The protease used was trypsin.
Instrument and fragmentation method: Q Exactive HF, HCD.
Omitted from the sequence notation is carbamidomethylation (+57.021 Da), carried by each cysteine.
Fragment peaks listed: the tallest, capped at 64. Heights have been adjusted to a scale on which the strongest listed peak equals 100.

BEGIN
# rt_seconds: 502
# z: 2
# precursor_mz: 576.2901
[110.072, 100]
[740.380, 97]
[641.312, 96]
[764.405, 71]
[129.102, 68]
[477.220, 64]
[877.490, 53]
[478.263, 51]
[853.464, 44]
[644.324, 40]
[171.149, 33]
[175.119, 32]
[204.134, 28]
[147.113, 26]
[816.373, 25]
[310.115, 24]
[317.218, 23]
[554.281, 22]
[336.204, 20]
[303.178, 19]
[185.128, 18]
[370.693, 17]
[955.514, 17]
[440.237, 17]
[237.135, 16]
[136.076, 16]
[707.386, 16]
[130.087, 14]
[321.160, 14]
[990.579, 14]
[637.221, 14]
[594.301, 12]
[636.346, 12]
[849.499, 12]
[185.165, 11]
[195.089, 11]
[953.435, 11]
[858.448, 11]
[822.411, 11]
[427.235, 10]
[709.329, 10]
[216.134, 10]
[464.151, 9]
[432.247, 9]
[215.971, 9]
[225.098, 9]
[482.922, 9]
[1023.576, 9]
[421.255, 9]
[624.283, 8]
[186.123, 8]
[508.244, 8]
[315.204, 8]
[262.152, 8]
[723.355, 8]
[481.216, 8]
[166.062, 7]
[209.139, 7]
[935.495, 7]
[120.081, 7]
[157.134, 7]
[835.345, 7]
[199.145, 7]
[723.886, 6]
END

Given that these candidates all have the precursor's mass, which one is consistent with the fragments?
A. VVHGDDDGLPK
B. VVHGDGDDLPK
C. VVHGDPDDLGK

Option: C; peptide: VVHGDPDDLGK. Matched b and y ions stand at 8 for A, 8 for B and 10 for C.

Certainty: 99%
Identified fragments: 110.072 (imm H), 129.102 (y(1)-H2O+), 477.220 (y(9)++), 644.324 (y(6)+), 171.149 (a(2)+), 204.134 (y(2)+), 147.113 (y(1)+), 816.373 (y(8)+), 310.115 (internal HGD), 317.218 (y(3)+), 336.204 (b(3)+), 130.087 (y(1)-NH3+), 953.435 (y(9)+), 432.247 (y(4)+), 186.123 (y(2)-H2O+), 199.145 (b(2)+)